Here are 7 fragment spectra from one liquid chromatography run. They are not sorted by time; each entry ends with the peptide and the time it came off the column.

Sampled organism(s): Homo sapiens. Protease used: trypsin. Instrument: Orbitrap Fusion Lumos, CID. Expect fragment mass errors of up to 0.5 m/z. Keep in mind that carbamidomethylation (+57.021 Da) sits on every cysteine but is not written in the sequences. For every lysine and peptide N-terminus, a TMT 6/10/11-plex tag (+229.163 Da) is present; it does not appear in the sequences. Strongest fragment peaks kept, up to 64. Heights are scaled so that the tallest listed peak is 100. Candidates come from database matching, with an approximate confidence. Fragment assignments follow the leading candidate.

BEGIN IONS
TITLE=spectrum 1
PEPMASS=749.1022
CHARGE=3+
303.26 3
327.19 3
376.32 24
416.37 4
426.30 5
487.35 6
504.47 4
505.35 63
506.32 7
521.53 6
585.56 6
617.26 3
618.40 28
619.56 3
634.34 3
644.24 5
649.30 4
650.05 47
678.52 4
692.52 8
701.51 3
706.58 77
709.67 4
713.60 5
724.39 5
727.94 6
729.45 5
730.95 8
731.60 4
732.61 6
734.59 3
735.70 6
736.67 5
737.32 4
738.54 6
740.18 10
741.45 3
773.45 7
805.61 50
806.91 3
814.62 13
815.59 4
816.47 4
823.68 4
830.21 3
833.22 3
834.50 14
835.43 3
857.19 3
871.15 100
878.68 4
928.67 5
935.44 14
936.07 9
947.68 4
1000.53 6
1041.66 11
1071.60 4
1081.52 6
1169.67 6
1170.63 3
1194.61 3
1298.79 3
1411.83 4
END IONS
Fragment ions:
  376.32 y(1) +K
  505.35 y(2) +E
  618.40 y(3) +I
  834.50 y(5) +SE
  947.68 y(6) +I
  928.67 b(6)
  1041.66 b(7) +L
  521.53 b(7) 2+
  1169.67 b(8) +Q
  1298.79 b(9) +E
  650.05 b(9) 2+
  1411.83 b(10) +I
  706.58 b(10) 2+
  814.62 b(12) 2+ +SE
  871.15 b(13) 2+ +I
  935.44 b(14) 2+ +E
  487.35 y(2)-H2O
  729.45 y(4)-H2O
  816.47 y(5)-H2O
  805.61 b(12)-H2O 2+
  506.32 y(2) 13C
  619.56 y(3) 13C
  835.43 y(5) 13C
  1170.63 b(8) 13C
Ranking: {"LLETELLQEISEIEK": "high"}
Elution time: 154.4 minutes

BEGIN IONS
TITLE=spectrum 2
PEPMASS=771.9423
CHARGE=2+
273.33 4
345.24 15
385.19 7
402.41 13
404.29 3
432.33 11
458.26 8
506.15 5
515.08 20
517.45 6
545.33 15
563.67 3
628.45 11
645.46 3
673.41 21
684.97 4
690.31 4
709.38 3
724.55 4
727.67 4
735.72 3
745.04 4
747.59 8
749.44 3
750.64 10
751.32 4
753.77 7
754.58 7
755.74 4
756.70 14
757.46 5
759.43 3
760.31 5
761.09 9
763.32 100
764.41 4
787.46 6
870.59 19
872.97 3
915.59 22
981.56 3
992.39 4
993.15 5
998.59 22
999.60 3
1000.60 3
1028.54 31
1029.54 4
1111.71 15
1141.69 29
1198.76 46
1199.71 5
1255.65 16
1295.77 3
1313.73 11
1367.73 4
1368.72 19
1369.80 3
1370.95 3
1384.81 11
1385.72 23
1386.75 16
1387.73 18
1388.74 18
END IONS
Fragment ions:
  402.41 y(3) +NIR
  628.45 y(5) +LI
  756.70 y(6) +Q
  870.59 y(7) +N
  998.59 y(8) +Q
  1111.71 y(9) +L
  1198.76 y(10) +S
  345.24 b(1) +D
  432.33 b(2) +S
  545.33 b(3) +L
  673.41 b(4) +Q
  787.46 b(5) +N
  915.59 b(6) +Q
  1028.54 b(7) +L
  1141.69 b(8) +I
  1255.65 b(9) +N
  1368.72 b(10) +I
  385.19 y(3)-NH3
  981.56 y(8)-NH3
  404.29 a(2)
  517.45 a(3)
  645.46 a(4)
  759.43 a(5)
  1000.60 a(7)
  763.32 precursor-H2O 2+
  999.60 y(8) 13C
  1029.54 b(7) 13C
  1199.71 y(10) 13C
  1369.80 b(10) 13C
Ranking: {"DSLQNQLINIR": "high"}
Elution time: 104.0 minutes

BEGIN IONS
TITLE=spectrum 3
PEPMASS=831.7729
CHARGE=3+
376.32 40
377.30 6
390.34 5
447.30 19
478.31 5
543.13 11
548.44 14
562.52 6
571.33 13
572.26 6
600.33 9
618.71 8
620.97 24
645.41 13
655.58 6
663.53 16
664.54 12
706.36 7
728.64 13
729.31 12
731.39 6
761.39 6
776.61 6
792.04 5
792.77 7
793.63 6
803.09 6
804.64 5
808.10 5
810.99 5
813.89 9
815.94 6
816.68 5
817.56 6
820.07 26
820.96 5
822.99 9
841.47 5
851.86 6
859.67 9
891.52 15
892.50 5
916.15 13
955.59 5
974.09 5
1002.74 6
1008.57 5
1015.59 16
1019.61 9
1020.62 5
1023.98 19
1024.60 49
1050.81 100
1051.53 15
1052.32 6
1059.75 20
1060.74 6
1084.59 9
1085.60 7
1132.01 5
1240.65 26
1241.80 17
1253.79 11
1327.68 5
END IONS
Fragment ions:
  376.32 y(1) +K
  447.30 y(2) +A
  548.44 y(3) +T
  663.53 y(4) +D
  776.61 y(5) +L
  891.52 y(6) +D
  1019.61 y(7) +Q
  1253.79 y(9) +SF
  390.34 b(1) +C
  600.33 b(3) +PI
  728.64 b(4) +Q
  841.47 b(5) +L
  955.59 b(6) +N
  1084.59 b(7) +E
  543.13 b(7) 2+
  1240.65 b(9) +GV
  620.97 b(9) 2+
  1327.68 b(10) +S
  859.67 b(13) 2+ +FQD
  916.15 b(14) 2+ +L
  1023.98 b(16) 2+ +DT
  1059.75 b(17) 2+ +A
  645.41 y(4)-H2O
  655.58 b(10)-H2O 2+
  1050.81 b(17)-H2O 2+
  377.30 y(1) 13C
  892.50 y(6) 13C
  1020.62 y(7) 13C
  1085.60 b(7) 13C
  1241.80 b(9) 13C
Ranking: {"CPIQLNEGVSFQDLDTAK": "high"}
Elution time: 121.0 minutes

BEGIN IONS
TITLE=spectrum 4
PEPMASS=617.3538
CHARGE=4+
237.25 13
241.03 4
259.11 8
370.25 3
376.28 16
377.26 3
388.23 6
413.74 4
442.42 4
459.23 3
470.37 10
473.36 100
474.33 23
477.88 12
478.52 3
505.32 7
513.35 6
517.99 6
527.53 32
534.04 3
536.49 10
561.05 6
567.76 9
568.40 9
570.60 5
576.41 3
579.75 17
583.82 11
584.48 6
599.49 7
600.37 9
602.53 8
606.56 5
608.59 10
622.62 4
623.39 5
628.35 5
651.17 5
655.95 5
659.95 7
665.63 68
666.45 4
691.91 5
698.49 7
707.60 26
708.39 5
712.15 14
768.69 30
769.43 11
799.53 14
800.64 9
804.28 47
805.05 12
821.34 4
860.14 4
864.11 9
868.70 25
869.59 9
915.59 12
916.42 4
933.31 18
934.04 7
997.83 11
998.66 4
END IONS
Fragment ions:
  376.28 y(1) +K
  473.36 y(2) +P
  237.25 y(2) 2+
  602.53 y(3) +E
  707.60 y(10) 2+
  442.42 b(2) +LV
  513.35 b(3) +A
  527.53 b(8) 2+
  583.82 b(9) 2+ +L
  712.15 b(11) 2+ +QQ
  768.69 b(12) 2+ +L
  804.28 b(13) 2+ +A
  868.70 b(14) 2+ +E
  933.31 b(15) 2+ +E
  997.83 b(16) 2+ +E
  377.26 y(1) 13C
  474.33 y(2) 13C
Ranking: {"LVAGQQQVLQQLAEEEPK": "high"}
Elution time: 124.3 minutes

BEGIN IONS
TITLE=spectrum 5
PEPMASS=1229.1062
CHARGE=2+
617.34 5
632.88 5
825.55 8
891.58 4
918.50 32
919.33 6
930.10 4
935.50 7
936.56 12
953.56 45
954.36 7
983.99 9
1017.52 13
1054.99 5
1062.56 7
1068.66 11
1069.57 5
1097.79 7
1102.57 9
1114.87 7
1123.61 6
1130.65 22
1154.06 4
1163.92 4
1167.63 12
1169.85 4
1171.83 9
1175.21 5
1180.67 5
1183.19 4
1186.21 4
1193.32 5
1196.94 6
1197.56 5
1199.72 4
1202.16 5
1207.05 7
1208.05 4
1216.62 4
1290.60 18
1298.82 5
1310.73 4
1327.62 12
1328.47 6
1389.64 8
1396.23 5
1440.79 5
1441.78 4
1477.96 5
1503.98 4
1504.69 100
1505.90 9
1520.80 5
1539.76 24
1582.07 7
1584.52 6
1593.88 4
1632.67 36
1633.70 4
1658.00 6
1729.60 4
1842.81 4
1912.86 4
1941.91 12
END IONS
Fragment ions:
  825.55 y(7)
  953.56 y(8) +Q
  1068.66 y(9) +D
  1167.63 y(10) +V
  1327.62 y(11) +C
  1440.79 y(12) +L
  1539.76 y(13) +V
  617.34 b(3) +NLC
  918.50 b(5) +WD
  1017.52 b(6) +V
  1130.65 b(7) +L
  1290.60 b(8) +C
  1389.64 b(9) +V
  1504.69 b(10) +D
  1632.67 b(11) +Q
  1842.81 b(13) +PL
  1941.91 b(14) +V
  935.50 y(8)-H2O
  936.56 y(8)-NH3
  1102.57 a(7)
  919.33 b(5) 13C
  954.36 y(8) 13C
  1069.57 y(9) 13C
  1328.47 y(11) 13C
  1441.78 y(12) 13C
  1633.70 b(11) 13C
Ranking: {"NLCWDVLCVDQPLVEDPR": "high"}
Elution time: 137.5 minutes

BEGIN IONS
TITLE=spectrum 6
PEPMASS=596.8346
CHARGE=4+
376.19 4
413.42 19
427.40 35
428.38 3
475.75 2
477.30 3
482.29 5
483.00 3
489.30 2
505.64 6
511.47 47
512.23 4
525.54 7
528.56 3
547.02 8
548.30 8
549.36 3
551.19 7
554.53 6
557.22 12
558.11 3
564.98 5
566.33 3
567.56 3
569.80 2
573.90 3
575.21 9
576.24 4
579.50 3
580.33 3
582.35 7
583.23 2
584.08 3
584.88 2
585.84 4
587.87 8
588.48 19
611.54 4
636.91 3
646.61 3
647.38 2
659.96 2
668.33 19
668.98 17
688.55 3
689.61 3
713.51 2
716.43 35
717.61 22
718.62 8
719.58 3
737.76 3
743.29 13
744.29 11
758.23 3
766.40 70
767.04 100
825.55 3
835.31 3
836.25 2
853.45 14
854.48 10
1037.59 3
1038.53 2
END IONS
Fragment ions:
  376.19 y(1) +K
  477.30 y(2) +T
  668.33 y(7) 2+
  766.40 y(9) 2+ +PV
  511.47 y(9) 3+
  557.22 y(10) 3+ +H
  548.30 b(3) +GNF
  716.43 b(5) +PA
  853.45 b(6) +H
  427.40 b(6) 2+
  582.35 b(9) 2+ +PVN
  588.48 y(3)-H2O
  549.36 b(3) 13C
  717.61 b(5) 13C
  854.48 b(6) 13C
Ranking: {"GNFPAHPVNEEKETK": "high"}
Elution time: 61.9 minutes

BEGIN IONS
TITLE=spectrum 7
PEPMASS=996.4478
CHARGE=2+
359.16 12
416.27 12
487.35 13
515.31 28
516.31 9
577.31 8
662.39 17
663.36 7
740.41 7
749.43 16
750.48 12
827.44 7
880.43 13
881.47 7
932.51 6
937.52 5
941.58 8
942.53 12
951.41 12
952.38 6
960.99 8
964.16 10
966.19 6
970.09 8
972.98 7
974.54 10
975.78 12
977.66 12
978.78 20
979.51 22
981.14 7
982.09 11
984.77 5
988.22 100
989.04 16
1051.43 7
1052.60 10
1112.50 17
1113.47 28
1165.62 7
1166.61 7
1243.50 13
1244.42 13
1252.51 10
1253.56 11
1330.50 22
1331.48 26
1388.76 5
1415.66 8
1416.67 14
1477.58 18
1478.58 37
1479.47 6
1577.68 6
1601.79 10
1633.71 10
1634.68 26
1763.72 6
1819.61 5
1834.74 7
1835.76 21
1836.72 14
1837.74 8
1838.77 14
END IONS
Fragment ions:
  577.31 y(5)
  740.41 y(6) +Y
  827.44 y(7) +S
  941.58 y(8) +N
  1112.50 y(10) +GN
  1243.50 y(11) +M
  1330.50 y(12) +S
  1477.58 y(13) +F
  1633.71 y(15) +GV
  359.16 b(1) +E
  416.27 b(2) +G
  515.31 b(3) +V
  662.39 b(4) +F
  749.43 b(5) +S
  880.43 b(6) +M
  937.52 b(7) +G
  1051.43 b(8) +N
  1165.62 b(9) +N
  1252.51 b(10) +S
  1415.66 b(11) +Y
  487.35 a(3)
  516.31 b(3) 13C
  663.36 b(4) 13C
  881.47 b(6) 13C
Ranking: {"EGVFSMGNNSYGQCGR": "high"}
Elution time: 88.9 minutes